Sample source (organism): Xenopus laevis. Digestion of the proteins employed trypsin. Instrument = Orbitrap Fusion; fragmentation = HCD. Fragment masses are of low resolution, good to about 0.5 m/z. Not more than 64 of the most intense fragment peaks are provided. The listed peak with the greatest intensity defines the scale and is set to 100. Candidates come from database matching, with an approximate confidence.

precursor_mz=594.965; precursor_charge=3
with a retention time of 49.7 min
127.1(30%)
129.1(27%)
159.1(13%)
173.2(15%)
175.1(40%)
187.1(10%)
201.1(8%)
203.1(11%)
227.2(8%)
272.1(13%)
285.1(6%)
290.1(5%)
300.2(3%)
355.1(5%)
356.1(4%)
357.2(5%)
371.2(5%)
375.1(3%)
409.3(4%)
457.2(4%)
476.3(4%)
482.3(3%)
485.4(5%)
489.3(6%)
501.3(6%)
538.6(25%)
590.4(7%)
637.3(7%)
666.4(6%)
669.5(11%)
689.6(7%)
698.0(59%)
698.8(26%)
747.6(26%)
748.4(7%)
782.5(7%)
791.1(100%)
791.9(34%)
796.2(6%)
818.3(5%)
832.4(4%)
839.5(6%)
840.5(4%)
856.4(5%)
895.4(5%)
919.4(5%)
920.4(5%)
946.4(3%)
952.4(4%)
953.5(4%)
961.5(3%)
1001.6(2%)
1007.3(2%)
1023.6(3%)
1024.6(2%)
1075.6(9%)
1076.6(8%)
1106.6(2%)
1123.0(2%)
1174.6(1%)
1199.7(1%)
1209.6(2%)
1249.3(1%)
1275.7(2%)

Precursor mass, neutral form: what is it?
Multiplying (m/z − 1.00728) by 3 gives a neutral mass of 1781.873 Da.

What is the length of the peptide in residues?
16 residues in total.

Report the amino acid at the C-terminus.
Arginine, R.

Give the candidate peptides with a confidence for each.
AMSVGFDRSELNTLSR
Reliability: 0.99

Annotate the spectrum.
791.1 y14++ | 698.0 y12++ | 175.1 y1 | 747.6 y13++ | 538.6 y9++ | 272.1 b3-H2O | 669.5 y11++ | 203.1 b2 | 1075.6 y9 | 1076.6 y9 iso1 | 590.4 y5 | 856.4 y15++ | 290.1 b3 | 371.2 b4-H2O | 357.2 y3-H2O | 919.4 y8 | 832.4 y7 | 375.1 y3

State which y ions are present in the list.
y1, y3, y5, y7, y8, y9, y11, y12, y13, y14 and y15.

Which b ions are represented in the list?
b2 and b3.